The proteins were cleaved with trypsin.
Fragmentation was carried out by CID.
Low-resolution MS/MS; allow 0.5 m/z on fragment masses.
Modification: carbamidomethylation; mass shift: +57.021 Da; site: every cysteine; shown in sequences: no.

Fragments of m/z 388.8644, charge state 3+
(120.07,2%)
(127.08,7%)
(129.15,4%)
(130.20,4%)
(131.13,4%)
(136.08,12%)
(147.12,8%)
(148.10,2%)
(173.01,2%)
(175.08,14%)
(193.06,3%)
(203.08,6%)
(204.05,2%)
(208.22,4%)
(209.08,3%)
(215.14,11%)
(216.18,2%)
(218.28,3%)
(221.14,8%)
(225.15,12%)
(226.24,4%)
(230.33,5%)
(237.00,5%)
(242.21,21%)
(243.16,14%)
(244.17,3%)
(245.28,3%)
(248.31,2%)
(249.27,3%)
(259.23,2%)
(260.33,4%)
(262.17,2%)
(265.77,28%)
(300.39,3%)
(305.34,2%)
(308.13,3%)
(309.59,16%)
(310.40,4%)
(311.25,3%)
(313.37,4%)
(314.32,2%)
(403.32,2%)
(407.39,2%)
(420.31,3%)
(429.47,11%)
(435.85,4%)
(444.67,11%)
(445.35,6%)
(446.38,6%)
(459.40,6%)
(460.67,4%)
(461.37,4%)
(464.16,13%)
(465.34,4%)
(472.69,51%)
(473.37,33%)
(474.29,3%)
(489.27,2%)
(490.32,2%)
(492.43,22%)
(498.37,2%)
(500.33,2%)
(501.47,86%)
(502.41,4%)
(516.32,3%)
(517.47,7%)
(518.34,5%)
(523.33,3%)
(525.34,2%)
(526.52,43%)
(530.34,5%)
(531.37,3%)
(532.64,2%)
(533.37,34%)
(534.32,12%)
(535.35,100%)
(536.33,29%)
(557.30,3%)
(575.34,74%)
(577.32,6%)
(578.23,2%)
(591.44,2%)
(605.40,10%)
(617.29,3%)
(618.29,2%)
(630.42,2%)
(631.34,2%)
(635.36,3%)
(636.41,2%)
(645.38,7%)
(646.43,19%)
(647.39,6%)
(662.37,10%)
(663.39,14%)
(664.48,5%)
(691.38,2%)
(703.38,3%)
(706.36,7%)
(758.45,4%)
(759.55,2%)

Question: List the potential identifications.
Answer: YGSVLDAHFR [0.99]

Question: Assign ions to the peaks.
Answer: {"y9^2+": 501.47, "y8^2+": 472.69, "y4^2+": 265.77, "y9-H2O^2+": 492.43, "y1": 175.08, "Imm-Y": 136.08, "y7^2+": 429.47, "b2": 221.14, "b7": 706.36, "y5": 645.38, "y4": 530.34, "y6": 758.45, "b3": 308.13, "b6": 635.36, "Imm-F": 120.07, "y6 13C": 759.55}

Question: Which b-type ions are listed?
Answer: b2, b3, b6 and b7.

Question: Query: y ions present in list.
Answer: y1, y4, y5, y6, y7, y8 and y9.

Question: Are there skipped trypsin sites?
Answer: There are none.